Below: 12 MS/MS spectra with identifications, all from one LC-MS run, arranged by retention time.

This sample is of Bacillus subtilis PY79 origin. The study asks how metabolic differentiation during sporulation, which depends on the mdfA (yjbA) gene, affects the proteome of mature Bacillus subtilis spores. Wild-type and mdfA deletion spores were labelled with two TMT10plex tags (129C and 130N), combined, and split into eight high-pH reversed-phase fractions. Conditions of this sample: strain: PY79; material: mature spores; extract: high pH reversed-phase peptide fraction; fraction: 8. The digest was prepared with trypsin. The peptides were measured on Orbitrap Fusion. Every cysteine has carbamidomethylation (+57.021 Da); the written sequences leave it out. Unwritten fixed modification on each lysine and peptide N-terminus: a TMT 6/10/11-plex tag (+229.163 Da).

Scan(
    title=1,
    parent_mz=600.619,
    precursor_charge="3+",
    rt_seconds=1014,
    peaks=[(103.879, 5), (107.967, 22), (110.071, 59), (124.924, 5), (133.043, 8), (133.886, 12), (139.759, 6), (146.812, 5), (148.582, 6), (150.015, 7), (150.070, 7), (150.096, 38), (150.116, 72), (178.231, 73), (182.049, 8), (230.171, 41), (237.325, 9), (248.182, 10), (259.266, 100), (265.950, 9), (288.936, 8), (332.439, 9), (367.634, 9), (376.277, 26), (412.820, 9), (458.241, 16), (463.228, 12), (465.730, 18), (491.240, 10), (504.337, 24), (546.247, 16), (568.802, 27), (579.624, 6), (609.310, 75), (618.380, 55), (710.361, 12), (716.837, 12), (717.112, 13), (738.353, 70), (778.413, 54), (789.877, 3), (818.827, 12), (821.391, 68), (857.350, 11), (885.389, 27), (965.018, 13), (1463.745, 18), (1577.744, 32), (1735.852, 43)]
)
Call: TYDEM[Oxidation]HCNQK
Confidence in the match: confident, 99%
Could also be: none found
Monoisotopic mass: 1798.8384 Da; Intensity explained: 44%; Taxon: Bacillus subtilis; Order not fixed by the main ion series: T1-D3
Annotation: H immonium 110.071, C(cam) immonium 133.043, intact tag 230.171, y1 376.277, y5(2+) 458.241, y2 504.337, b3 609.310, y3 618.380, a4 710.361, b4 738.353, y4 778.413, b5-CH4SO 821.391, b5 885.389

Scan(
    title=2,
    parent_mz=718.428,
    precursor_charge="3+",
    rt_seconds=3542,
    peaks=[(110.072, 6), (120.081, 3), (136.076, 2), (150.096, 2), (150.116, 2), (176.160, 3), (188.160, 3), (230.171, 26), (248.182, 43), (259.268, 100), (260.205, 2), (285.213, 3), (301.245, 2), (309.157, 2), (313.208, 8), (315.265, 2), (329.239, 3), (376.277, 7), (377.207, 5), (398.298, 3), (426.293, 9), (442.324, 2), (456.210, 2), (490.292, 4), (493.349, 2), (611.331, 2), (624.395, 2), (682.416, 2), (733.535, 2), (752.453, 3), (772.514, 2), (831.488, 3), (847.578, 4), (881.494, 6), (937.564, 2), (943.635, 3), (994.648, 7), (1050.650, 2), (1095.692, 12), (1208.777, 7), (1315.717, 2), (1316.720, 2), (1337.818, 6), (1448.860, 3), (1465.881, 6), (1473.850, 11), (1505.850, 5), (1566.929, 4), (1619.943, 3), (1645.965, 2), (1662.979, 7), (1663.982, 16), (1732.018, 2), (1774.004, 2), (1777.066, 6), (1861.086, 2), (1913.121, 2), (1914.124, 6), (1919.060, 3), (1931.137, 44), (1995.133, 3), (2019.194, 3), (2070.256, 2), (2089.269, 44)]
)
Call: M[Oxidation]LPTQEITFNKK
Confidence in the match: confident, 99%
Could also be: none found
Monoisotopic mass: 2152.2534 Da; Intensity explained: 28%; Taxon: Bacillus subtilis; Order not fixed by the main ion series: none
Annotation: F immonium 120.081, intact tag 230.171, y1 376.277, b1 377.207, b2-CH4SO 426.293, b2 490.292, b4-CH4SO 624.395, y2 733.535, b5-CH4SO 752.453, y3 847.578, b6-CH4SO 881.494, y4 994.648, y5 1095.692, y6 1208.777, y7 1337.818, y8-NH3 1448.860, y8 1465.881, y9 1566.929, y10-H2O 1645.965, y10 1663.982, y11 1777.066

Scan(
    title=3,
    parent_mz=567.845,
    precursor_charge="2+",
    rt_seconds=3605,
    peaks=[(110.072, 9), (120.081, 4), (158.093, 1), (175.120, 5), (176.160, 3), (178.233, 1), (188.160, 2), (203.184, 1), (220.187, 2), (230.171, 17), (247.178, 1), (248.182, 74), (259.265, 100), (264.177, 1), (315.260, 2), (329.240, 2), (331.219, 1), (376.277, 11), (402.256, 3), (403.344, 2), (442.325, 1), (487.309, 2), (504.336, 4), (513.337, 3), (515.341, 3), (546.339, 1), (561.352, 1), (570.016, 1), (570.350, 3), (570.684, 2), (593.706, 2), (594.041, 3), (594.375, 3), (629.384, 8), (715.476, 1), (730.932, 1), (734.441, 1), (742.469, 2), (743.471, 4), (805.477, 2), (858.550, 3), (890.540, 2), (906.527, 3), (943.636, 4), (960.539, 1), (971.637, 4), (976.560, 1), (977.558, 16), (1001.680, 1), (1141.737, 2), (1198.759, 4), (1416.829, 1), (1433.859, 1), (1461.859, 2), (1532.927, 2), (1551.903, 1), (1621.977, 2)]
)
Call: TAINIFAR
Confidence in the match: probable, 90%
Could also be: none found
Monoisotopic mass: 1133.6760 Da; Intensity explained: 13%; Taxon: Bacillus subtilis; Order not fixed by the main ion series: F6-A7
Annotation: F immonium 120.081, y1-NH3 158.093, y1 175.120, intact tag 230.171, b1 331.219, b2 402.256, b3 515.341, b4 629.384, b5 742.469

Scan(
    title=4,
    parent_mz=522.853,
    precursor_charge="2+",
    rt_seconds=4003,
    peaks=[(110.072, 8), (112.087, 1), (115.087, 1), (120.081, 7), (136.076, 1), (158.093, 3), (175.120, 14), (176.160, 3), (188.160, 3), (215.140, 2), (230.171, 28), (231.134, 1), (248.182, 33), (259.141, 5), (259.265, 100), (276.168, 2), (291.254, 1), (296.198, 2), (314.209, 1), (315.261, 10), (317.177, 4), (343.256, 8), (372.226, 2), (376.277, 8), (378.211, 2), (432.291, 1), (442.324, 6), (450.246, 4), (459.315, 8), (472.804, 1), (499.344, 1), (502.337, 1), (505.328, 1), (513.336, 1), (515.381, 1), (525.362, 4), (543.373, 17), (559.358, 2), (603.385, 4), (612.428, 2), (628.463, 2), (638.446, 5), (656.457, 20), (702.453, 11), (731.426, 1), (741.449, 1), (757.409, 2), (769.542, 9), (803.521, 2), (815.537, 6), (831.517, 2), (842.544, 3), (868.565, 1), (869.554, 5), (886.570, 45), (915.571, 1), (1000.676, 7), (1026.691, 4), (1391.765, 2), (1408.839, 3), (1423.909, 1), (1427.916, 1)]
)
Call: IVTLLTR
Confidence in the match: confident, 99%
Could also be: none found
Monoisotopic mass: 1043.6906 Da; Intensity explained: 35%; Taxon: Bacillus subtilis; Order not fixed by the main ion series: none
Annotation: R-NH3 immonium 112.087, y1-NH3 158.093, y1 175.120, intact tag 230.171, y2-NH3 259.141, y2 276.168, int VTL-H2O 296.198, int VTL 314.209, a1 315.261, b1 343.256, y3-NH3 372.226, b2 442.324, y4 502.337, a3 515.381, b3-H2O 525.362, b3 543.373, y5 603.385, a4 628.463, b4-H2O 638.446, b4 656.457, y6 702.453, b5 769.542

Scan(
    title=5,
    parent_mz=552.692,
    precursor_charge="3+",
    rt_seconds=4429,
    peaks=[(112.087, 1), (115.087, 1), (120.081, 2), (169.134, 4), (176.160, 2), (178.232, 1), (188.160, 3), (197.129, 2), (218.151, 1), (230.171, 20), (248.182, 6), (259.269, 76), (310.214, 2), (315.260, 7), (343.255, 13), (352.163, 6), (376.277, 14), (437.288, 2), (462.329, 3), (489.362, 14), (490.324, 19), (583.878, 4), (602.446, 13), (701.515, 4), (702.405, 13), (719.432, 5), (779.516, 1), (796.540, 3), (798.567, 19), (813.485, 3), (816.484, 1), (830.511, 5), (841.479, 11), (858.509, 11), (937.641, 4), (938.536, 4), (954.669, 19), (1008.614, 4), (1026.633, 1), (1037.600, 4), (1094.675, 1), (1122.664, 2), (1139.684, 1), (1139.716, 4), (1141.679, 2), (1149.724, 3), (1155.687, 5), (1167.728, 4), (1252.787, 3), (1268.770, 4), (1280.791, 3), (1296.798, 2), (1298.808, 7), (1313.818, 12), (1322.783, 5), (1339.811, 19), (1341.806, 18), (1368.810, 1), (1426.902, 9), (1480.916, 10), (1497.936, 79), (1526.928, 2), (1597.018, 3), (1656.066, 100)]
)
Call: LFPDRPVLLK
Confidence in the match: confident, 99%
Could also be: none found
Monoisotopic mass: 1655.0540 Da; Intensity explained: 52%; Taxon: Bacillus subtilis; Order not fixed by the main ion series: P3-D4
Annotation: R-NH3 immonium 112.087, F immonium 120.081, intact tag 230.171, int PVL 310.214, a1 315.260, b1 343.255, y1 376.277, a2 462.329, y2 489.362, b2 490.324, y8(2+) 583.878, y3 602.446, y4 701.515, b4 702.405, y5 798.567, a5 830.511, b5-NH3 841.479, b5 858.509, y6-NH3 937.641, b6-NH3 938.536, y6 954.669, b7-NH3 1037.600, y8-NH3 1149.724, b9 1280.791, y9-NH3 1296.798, y9 1313.818, prec 1656.066

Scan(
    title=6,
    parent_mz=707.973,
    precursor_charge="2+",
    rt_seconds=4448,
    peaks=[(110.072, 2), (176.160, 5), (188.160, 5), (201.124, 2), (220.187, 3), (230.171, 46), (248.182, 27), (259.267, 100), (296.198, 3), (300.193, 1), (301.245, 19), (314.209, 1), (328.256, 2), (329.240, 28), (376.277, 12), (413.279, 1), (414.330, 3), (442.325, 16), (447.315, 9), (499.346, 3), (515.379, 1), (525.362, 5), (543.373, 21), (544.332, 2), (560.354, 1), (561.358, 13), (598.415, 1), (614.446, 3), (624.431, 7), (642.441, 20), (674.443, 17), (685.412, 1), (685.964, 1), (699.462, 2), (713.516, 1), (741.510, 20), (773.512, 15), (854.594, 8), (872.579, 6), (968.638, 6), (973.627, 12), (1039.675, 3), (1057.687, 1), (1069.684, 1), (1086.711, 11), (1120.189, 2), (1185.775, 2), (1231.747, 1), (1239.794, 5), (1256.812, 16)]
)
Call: VITVVLNAK
Confidence in the match: confident, 99%
Could also be: none found
Monoisotopic mass: 1413.9325 Da; Intensity explained: 64%; Taxon: Bacillus subtilis; Order not fixed by the main ion series: none
Annotation: int TV 201.124, intact tag 230.171, int ITV-H2O 296.198, int TVV 300.193, a1 301.245, int ITV 314.209, b1 329.240, y1 376.277, int ITVV 413.279, a2 414.330, b2 442.325, y2 447.315, a3 515.379, b3-H2O 525.362, b3 543.373, y3-NH3 544.332, y3 561.358, a4 614.446, b4-H2O 624.431, b4 642.441, y4 674.443, prec-NH3(2+) 699.462, a5 713.516, b5 741.510, y5 773.512, b6 854.594, y6 872.579, b7 968.638, y7 973.627, b8 1039.675, y8-NH3 1069.684, y8 1086.711

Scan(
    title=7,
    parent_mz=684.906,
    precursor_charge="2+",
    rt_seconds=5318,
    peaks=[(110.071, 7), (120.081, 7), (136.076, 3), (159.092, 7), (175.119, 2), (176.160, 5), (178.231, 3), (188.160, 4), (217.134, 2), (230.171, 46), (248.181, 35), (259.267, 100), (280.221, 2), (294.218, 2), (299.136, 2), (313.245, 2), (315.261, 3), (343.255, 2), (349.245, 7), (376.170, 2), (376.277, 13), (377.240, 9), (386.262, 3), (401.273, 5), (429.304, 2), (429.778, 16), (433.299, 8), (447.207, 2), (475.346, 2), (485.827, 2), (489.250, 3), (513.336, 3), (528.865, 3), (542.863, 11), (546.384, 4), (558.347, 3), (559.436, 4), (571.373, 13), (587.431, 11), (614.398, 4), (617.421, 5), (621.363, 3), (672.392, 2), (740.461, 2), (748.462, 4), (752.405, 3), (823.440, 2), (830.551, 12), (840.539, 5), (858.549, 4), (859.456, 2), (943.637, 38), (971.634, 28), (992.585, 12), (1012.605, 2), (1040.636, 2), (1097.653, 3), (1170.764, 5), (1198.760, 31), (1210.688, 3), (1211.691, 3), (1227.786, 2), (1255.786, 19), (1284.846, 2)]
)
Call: FPFMAIGK
Confidence in the match: probable, 90%
Could also be: none found
Monoisotopic mass: 1367.8041 Da; Intensity explained: 22%; Taxon: Bacillus subtilis; Order not fixed by the main ion series: P2-F3
Annotation: F immonium 120.081, intact tag 230.171, a1 349.245, y1 376.277, b1 377.240, y2 433.299, y3 546.384, y4 617.421, b3 621.363, y5 748.462, b4 752.405, b5 823.440, y7 992.585

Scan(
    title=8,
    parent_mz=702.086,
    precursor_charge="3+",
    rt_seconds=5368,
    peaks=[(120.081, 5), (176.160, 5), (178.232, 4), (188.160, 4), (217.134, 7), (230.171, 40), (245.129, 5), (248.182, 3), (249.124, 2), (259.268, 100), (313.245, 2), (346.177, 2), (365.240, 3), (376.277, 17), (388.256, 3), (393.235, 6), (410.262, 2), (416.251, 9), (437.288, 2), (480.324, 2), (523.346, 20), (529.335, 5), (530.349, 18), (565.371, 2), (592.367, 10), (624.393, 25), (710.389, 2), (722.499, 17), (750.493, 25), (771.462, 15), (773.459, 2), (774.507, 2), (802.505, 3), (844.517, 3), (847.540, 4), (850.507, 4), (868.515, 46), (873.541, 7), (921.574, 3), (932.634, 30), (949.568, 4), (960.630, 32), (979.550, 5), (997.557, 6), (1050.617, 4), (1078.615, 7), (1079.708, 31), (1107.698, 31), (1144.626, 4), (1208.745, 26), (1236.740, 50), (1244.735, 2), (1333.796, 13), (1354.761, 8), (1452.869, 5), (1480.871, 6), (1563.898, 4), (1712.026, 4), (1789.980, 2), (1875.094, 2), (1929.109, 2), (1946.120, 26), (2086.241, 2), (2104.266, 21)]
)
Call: YKPLFEPFTFK
Confidence in the match: confident, 99%
Could also be: none found
Monoisotopic mass: 2103.2377 Da; Intensity explained: 65%; Taxon: Bacillus subtilis; Order not fixed by the main ion series: none
Annotation: F immonium 120.081, int PF-CO 217.134, intact tag 230.171, int PF 245.129, int FT 249.124, int PFT 346.177, a1 365.240, y1 376.277, b1 393.235, y2 523.346, y3 624.393, a2 722.499, b2 750.493, y4 771.462, b3 847.540, y5-H2O 850.507, y5 868.515, a4 932.634, b4 960.630, y6-H2O 979.550, y6 997.557, a5 1079.708, b5 1107.698, y7 1144.626, a6 1208.745, b6 1236.740, b7 1333.796, y9 1354.761, a8 1452.869, b8 1480.871, b9-H2O 1563.898, y10 1712.026

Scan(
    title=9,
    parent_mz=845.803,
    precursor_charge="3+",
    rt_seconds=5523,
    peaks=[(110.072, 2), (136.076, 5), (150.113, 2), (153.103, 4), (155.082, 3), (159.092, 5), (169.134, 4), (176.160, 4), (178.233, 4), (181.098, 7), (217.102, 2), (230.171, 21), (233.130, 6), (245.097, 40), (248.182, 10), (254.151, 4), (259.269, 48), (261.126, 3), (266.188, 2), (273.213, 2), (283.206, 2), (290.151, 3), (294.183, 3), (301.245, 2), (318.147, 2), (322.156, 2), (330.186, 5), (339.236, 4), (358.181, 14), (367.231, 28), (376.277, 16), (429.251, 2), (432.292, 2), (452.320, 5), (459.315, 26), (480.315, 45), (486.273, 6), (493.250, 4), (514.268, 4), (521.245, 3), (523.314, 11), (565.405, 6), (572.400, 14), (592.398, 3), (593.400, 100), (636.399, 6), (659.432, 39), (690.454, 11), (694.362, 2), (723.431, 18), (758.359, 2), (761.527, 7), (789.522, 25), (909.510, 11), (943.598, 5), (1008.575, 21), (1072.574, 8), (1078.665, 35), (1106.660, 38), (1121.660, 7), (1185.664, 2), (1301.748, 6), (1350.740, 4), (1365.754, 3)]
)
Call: HLLPVGPYPM[Oxidation]IYWSIM[Oxidation]K
Confidence in the match: confident, 99%
Could also be: none found
Monoisotopic mass: 2534.3835 Da; Intensity explained: 83%; Taxon: Bacillus subtilis; Order not fixed by the main ion series: G6-P7, P9-M10
Annotation: H immonium 110.072, Y immonium 136.076, int GP 155.082, W immonium 159.092, int PM[Oxidation]-CO 217.102, intact tag 230.171, int PY-CO 233.130, int PM[Oxidation] 245.097, int PVG 254.151, int PY 261.126, int GPY 318.147, a1 339.236, int PYP 358.181, b1 367.231, y1 376.277, a2 452.320, y2-CH4SO 459.315, b2 480.315, int PVGPY 514.268, int YPM[Oxidation]I 521.245, y2 523.314, a3 565.405, y3-CH4SO 572.400, b3 593.400, y3 636.399, y4-CH4SO 659.432, b4 690.454, y4 723.431, a5 761.527, b5 789.522, y5 909.510, b7 943.598, y6-CH4SO 1008.575, y6 1072.574, a8 1078.665, b8 1106.660, y7-CH4SO 1121.660, y7 1185.664, b10 1350.740, y9-CH4SO 1365.754

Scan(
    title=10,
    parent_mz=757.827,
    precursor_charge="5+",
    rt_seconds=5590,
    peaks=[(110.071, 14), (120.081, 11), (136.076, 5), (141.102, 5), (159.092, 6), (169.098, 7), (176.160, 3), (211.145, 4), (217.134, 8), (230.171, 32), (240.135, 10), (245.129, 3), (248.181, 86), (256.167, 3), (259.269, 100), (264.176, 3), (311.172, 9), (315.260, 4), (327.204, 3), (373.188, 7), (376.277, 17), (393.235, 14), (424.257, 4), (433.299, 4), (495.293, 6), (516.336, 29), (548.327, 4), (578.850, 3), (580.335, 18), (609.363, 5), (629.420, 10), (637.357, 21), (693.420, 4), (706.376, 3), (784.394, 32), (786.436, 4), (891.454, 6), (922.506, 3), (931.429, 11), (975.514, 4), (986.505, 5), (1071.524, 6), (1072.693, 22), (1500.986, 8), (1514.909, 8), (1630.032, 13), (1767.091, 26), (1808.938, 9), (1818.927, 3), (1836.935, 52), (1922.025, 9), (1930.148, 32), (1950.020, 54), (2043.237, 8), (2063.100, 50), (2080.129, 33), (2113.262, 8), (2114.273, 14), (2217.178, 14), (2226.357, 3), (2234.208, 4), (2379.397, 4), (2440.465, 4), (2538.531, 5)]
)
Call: YPFM[Oxidation]M[Oxidation]FGLPAAALAIYHEAKPQNKK
Confidence in the match: confident, 99%
Could also be: none found
Monoisotopic mass: 3784.1020 Da; Intensity explained: 36%; Taxon: Bacillus subtilis; Order not fixed by the main ion series: P2-F3, F6-P9, A10-L13, A19-K20, P21-K24
Annotation: H immonium 110.071, F immonium 120.081, Y immonium 136.076, intact tag 230.171, int PAA 240.135, int AAL 256.167, int PAAA 311.172, int AAAL 327.204, y1 376.277, b1 393.235, int PAAAL 424.257, int PAAALA 495.293, a3 609.363, b3 637.357, b4 784.394, b5 931.429, b7-CH4SO 1071.524, y5 1072.693, y7 1500.986, y8 1630.032, y9 1767.091, y10 1930.148, y11 2043.237, y12 2114.273, y16 2440.465

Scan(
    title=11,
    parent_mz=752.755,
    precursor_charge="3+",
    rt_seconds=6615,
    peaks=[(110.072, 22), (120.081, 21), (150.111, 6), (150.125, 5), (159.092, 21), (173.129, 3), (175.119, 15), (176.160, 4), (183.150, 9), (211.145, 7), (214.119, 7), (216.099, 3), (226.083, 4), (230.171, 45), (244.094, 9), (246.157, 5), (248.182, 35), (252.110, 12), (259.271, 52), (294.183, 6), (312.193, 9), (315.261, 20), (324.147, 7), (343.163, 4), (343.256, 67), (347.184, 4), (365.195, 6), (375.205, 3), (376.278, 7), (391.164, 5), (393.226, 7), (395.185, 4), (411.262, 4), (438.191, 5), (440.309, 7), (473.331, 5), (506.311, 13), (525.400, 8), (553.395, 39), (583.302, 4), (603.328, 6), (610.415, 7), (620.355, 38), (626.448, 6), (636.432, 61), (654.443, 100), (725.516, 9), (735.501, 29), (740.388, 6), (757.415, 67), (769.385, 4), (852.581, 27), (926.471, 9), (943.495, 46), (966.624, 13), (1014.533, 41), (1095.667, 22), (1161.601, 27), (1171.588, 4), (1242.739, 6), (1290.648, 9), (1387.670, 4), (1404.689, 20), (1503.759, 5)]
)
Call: LPITVVNEFAWHNLFAR
Confidence in the match: confident, 99%
Could also be: none found
Monoisotopic mass: 2255.2418 Da; Intensity explained: 86%; Taxon: Bacillus subtilis; Order not fixed by the main ion series: none
Annotation: H immonium 110.072, F immonium 120.081, W immonium 159.092, y1 175.119, int PI-CO 183.150, int PI 211.145, int VN 214.119, int NE-CO 216.099, int NE-H2O 226.083, intact tag 230.171, int NE 244.094, y2 246.157, int HN 252.110, int PIT-H2O 294.183, int PIT 312.193, a1 315.261, int WH 324.147, int VNE 343.163, b1 343.256, int HNL 365.195, int NLF 375.205, int NEF 391.164, y3 393.226, int AWH 395.185, int PITV 411.262, int WHN 438.191, b2 440.309, y4 506.311, a3 525.400, b3 553.395, y5-NH3 603.328, y5 620.355, a4 626.448, b4-H2O 636.432, b4 654.443, b5-H2O 735.501, y6-NH3 740.388, y6 757.415, b6 852.581, y7-NH3 926.471, y7 943.495, b7 966.624, y8 1014.533, b8 1095.667, y9 1161.601, b9 1242.739, y10 1290.648, y11-NH3 1387.670, y11 1404.689, y12 1503.759

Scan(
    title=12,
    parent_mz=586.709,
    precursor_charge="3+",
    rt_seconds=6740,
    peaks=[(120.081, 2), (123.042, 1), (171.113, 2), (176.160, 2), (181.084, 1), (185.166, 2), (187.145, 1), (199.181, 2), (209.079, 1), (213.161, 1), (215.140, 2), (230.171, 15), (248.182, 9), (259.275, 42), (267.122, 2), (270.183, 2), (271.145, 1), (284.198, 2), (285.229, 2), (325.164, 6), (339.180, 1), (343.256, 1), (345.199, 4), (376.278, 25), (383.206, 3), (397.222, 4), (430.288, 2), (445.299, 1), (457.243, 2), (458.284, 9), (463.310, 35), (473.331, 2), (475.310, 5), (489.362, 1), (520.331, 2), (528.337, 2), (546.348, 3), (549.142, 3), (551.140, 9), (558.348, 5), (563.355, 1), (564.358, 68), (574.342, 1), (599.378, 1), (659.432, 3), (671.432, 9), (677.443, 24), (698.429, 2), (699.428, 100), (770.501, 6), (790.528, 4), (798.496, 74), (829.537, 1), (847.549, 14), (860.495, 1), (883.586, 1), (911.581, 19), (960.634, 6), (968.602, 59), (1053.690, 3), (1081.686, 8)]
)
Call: DLQIVLGLITSK
Confidence in the match: confident, 99%
Could also be: none found
Monoisotopic mass: 1757.1068 Da; Intensity explained: 82%; Taxon: Bacillus subtilis; Order not fixed by the main ion series: Q3-I4
Annotation: int LG 171.113, int IV-CO 185.166, int IT-CO 187.145, int IV 213.161, int IT 215.140, intact tag 230.171, int VLG 270.183, int LGL 284.198, b1 345.199, y1 376.278, a2 430.288, y2-H2O 445.299, b2 458.284, y2 463.310, y3-H2O 546.348, a3 558.348, y3 564.358, y4-H2O 659.432, a4 671.432, y4 677.443, b4 699.428, a5 770.501, y5 790.528, b5 798.496, y6-H2O 829.537, y6 847.549, a6 883.586, b6 911.581, y7 960.634, b7 968.602, a8 1053.690, b8 1081.686